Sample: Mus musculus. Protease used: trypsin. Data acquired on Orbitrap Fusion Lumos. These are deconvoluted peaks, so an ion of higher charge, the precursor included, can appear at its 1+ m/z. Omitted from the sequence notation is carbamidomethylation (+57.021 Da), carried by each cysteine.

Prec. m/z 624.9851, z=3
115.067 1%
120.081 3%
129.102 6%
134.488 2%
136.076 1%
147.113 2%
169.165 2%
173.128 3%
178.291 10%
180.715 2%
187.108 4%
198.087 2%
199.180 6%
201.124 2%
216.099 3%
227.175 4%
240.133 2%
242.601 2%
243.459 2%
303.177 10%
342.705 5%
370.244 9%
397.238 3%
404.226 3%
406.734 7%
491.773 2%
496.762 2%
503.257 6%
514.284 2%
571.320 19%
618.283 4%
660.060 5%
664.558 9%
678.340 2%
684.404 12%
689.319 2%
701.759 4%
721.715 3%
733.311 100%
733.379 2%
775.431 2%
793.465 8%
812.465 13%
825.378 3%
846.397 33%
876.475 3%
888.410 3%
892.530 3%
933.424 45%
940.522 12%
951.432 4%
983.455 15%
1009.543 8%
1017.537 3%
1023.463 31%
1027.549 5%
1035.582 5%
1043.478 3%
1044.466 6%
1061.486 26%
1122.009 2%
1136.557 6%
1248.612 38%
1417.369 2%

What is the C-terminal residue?
Arginine, symbol R.

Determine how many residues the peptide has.
16 residues in total.

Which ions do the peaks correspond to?
303.177: y2 +QR, 503.257: y4 +AE, 618.283: y5 +D, 733.311: y6 +S[Formyl], 846.397: y7 +I, 933.424: y8 +S, 1061.486: y9 +Q, 370.244: b3 +KQI, 571.320: b5 +SN, 684.404: b6 +L, 342.705: b6 2+, 812.465: b7 +Q, 406.734: b7 2+, 940.522: b8 +Q, 1027.549: b9 +S, 514.284: b9 2+, 1043.478: y9-H2O, 1044.466: y9-NH3, 240.133: b2-NH3, 120.081: b2-H2O 2+, 1009.543: b9-H2O, 173.128: int. IS-CO, 198.087: int. QS-H2O, 201.124: int. IS, 216.099: int. QS

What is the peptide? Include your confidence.
KQISNLQQSIS[Formyl]DAEQR (0.90)

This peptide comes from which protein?
Keratin, type II cytoskeletal 1 (KRT1, P04264, Homo sapiens), residues 417 to 432.

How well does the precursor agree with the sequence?
theoretical_mz=624.9852; error=-0.1 ppm.

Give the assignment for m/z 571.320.
m/z 571.320 represents b5, namely the first 5 residues (KQISN), charge 1+.